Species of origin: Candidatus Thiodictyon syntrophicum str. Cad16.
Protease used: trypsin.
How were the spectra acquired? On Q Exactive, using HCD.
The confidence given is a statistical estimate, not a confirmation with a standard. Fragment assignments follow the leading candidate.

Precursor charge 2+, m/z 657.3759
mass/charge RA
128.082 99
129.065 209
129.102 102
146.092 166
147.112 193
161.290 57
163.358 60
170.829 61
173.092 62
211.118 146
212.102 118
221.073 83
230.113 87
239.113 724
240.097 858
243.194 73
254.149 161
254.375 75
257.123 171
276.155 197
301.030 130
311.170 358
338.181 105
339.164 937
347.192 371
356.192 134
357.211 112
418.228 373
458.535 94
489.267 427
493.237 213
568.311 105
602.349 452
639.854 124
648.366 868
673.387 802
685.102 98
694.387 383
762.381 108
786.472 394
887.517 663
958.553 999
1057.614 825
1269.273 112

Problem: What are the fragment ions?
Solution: y10 958.553, b3-NH3 339.164, precursor-H2O(2+) 648.366, b2-NH3 240.097, y11 1057.614, y7 673.387, b2-H2O 239.113, y9 887.517, y6 602.349, y5 489.267, y8 786.472, b7-H2O 694.387, y4 418.228, y3 347.192, y2 276.155, y1 147.112, b2 257.123, b3 356.192, internal ATLA 357.211, b3-H2O 338.181, y1-H2O 129.102, internal AT 173.092

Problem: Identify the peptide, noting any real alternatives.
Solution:
#1 QQVATLAIAAAEK (prob. 0.99)